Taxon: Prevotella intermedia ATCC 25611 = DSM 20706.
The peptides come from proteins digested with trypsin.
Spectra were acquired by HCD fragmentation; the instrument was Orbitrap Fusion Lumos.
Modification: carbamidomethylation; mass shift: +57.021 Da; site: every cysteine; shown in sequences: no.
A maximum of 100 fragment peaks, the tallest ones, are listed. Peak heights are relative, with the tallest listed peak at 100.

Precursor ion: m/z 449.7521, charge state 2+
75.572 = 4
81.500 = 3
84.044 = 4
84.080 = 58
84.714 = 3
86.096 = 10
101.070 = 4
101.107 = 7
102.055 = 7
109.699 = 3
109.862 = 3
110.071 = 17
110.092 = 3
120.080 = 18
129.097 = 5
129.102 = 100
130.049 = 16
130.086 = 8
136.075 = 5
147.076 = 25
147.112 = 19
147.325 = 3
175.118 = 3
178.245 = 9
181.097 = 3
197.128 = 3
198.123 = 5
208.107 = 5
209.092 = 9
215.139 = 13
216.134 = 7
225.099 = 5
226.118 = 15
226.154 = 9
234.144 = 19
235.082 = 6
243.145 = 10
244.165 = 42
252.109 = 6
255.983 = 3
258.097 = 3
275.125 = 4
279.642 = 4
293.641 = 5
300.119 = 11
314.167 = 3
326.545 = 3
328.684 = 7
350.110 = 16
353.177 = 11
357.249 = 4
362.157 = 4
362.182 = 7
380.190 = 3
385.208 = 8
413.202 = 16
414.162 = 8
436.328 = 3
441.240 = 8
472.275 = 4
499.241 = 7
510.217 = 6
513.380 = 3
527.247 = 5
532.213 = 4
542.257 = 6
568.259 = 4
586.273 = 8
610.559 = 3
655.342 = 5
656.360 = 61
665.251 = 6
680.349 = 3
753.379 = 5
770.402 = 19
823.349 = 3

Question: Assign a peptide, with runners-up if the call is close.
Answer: {"KNPSDLPK": "99%"}

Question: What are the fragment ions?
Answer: 147.112 is y1 | 244.165 is y2 | 357.249 is y3 | 472.275 is y4 | 656.360 is y6 | 328.684 is y6^2 | 770.402 is y7 | 243.145 is b2 | 542.257 is b5 | 655.342 is b6 | 129.102 is y1-H2O | 130.086 is y1-NH3 | 226.154 is y2-H2O | 753.379 is y7-NH3 | 226.118 is b2-NH3 | 101.107 is a1 | 441.240 is prec-NH3^2 | 300.119 is internal PSD | 413.202 is internal PSDL | 414.162 is internal NPSD | 84.080 is immonium K-NH3 | 86.096 is immonium L/I